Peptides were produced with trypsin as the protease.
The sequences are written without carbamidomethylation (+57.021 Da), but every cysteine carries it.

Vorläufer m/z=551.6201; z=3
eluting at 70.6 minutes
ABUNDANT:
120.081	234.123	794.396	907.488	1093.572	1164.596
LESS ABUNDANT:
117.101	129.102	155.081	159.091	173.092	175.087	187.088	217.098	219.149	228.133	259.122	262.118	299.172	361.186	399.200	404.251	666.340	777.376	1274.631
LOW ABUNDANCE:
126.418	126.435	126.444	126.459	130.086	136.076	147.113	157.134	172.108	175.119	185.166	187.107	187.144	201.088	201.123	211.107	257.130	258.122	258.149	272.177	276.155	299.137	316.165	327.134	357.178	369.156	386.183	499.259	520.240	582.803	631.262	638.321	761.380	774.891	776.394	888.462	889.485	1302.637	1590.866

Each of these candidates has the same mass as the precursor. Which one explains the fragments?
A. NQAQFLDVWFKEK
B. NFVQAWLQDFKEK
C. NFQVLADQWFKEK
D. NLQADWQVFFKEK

Candidate B: NFVQAWLQDFKEK. Match counts for b and y ions: 3 for A, 11 for B, 6 for C and 4 for D.

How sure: 0.99
Peak identities: 120.081 [immonium F], 129.102 [y1-H2O], 130.086 [y1-NH3], 147.113 [y1], 159.091 [immonium W], 228.133 [internal VQ], 234.123 [a2], 258.122 [internal AW], 258.149 [y2-H2O], 262.118 [b2], 276.155 [y2], 299.172 [internal VQA], 357.178 [internal LQD], 361.186 [b3], 386.183 [internal QAW], 404.251 [y3], 520.240 [internal DFKE], 582.803 [y9²⁺], 638.321 [y10-NH3²⁺], 666.340 [y5], 761.380 [y12-NH3²⁺], 776.394 [y6-H2O], 777.376 [y6-NH3], 794.396 [y6], 889.485 [y7-H2O], 907.488 [y7], 1093.572 [y8], 1164.596 [y9], 1274.631 [y10-H2O]